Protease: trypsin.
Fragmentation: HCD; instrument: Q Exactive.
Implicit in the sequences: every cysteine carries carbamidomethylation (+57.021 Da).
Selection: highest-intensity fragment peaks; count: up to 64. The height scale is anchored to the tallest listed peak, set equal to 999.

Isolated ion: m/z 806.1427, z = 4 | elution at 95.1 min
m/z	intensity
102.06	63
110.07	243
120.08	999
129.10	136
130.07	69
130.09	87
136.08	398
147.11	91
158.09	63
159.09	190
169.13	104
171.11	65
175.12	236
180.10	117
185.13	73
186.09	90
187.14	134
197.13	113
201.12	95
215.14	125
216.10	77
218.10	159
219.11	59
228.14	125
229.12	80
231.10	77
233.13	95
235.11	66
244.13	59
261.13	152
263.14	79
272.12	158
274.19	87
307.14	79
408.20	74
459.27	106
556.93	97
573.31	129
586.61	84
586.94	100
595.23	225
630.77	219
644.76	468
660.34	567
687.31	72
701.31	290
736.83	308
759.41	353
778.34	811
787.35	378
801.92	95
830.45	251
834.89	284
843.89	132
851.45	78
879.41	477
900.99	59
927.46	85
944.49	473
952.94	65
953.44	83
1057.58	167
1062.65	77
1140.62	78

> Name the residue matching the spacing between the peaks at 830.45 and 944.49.
The match is asparagine (N): gap 114.04, residue mass 114.04.

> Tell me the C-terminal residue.
Arginine [R].

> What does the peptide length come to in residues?
Length: 29 residues.

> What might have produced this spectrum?
DFNHSYHACGVIATIAFLM(ox)INAVSNGQVR (very likely)

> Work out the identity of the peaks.
120.08 (immonium F), 778.34 (b14-H2O++), 660.34 (y6+), 879.41 (b16++), 944.49 (y9+), 644.76 (b11++), 136.08 (immonium Y), 787.35 (b14++), 759.41 (y7+), 736.83 (b13++), 701.31 (b12++), 834.89 (b15-H2O++), 830.45 (y8+), 110.07 (immonium H), 175.12 (y1+), 595.23 (b10++), 1057.58 (y10+), 261.13 (internal-LM(ox)), 187.14 (internal-TI-CO), 843.89 (b15++), 573.31 (y5+), 215.14 (internal-TI), 228.14 (internal-IN), 197.13 (internal-TI-H2O), 459.27 (y4+), 586.94 (b16+++ M+1), 233.13 (internal-LM(ox)-CO), 186.09 (internal-NA), 274.19 (y2+), 927.46 (y9-NH3+), 586.61 (b16+++), 953.44 (b17++ M+1), 1140.62 (y11-CH4SO+), 408.20 (internal-FLM(ox)), 185.13 (internal-IA), 235.11 (a2+), 952.94 (b17++), 171.11 (internal-AV), 158.09 (y1-NH3+), 219.11 (internal-AF)